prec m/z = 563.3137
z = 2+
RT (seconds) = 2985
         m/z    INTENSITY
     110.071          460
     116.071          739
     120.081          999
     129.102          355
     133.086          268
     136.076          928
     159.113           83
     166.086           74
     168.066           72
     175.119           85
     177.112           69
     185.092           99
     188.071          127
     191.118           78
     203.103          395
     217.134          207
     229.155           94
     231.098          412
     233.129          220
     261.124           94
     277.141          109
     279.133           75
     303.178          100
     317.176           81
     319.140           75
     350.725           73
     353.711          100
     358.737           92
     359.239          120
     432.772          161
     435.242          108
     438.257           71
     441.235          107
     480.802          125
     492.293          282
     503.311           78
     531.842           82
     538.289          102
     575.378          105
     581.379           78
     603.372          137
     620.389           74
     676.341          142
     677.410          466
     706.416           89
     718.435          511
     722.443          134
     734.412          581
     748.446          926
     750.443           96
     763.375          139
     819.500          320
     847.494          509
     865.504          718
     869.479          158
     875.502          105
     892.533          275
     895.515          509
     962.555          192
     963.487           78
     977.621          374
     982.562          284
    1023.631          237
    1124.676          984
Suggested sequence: YPFHRPVLP 99%
Calculated mass: 1124.6131 Da | Error: -0.2 ppm | Share of listed intensity explained: 36% | Protein match: Homeobox protein MSX-2 (MSX2, P35548) | Organism: Homo sapiens | Residues the ladder does not order: R5-V7
Fragment ions:
110.071 imm(H)
116.071 y1
120.081 imm(F)
136.076 imm(Y)
229.155 y2
233.129 a2
261.124 b2
441.235 int FHR
538.289 int PFHR
581.379 y5
718.435 y6
734.412 int PFHRPV
865.504 y7
962.555 y8

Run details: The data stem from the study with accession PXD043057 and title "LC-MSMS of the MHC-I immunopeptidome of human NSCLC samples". Species sampled: Homo sapiens. Experimental condition: material: lung tumor tissue; clinical group: non-small cell lung carcinoma; extract: MHC class I immunoprecipitation (W6/32), eluted peptides. Was there a digestion step? No, the peptides were measured without protease treatment. Source instrument: orbitrap.